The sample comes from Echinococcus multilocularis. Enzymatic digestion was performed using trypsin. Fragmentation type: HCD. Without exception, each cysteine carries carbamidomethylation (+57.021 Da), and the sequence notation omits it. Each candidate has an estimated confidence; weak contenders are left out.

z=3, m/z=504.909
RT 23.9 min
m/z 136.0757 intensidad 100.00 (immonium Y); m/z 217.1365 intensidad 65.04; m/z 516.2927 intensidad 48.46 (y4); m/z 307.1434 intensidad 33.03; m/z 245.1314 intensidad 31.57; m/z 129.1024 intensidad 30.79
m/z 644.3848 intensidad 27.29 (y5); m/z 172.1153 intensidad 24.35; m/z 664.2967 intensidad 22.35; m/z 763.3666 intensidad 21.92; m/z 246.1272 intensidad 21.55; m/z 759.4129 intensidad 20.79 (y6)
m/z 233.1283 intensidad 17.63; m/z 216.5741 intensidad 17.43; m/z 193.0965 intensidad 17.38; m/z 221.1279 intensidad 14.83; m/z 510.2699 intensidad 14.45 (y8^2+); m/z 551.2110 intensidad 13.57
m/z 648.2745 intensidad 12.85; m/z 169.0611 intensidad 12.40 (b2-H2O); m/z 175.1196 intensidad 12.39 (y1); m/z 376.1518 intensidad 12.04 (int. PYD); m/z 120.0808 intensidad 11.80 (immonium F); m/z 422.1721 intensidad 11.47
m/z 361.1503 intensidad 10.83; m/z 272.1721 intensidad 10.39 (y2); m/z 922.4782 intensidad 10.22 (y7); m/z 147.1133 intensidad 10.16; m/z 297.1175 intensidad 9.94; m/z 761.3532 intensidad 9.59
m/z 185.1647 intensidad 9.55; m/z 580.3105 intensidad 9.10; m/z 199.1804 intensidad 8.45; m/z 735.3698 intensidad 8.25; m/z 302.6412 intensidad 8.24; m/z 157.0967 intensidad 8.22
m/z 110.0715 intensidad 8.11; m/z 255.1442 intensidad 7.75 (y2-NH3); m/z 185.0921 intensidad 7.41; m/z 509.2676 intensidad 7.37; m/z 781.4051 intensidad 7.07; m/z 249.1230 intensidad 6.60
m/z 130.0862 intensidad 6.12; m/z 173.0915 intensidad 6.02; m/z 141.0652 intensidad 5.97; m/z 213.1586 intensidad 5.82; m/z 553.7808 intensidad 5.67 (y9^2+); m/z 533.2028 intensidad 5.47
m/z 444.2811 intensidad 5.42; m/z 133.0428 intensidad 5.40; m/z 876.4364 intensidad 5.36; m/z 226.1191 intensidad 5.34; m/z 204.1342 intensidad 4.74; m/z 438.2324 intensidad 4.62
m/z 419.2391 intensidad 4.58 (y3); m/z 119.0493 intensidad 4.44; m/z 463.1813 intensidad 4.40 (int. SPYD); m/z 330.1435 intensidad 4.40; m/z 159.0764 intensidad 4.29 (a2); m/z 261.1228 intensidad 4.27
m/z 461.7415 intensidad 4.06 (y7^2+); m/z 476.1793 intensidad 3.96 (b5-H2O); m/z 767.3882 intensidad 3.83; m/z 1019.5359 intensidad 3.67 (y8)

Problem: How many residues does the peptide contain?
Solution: It contains 13 residues.

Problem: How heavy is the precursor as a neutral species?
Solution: From (m/z − 1.00728) × 3 we get 1511.705 Da.

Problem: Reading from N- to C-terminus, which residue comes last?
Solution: Arginine, i.e. R.

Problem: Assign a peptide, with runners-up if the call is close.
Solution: EGGYSPYDKPFPR (almost certain)

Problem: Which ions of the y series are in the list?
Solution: y1, y2, y3, y4, y5, y6, y7, y8 and y9.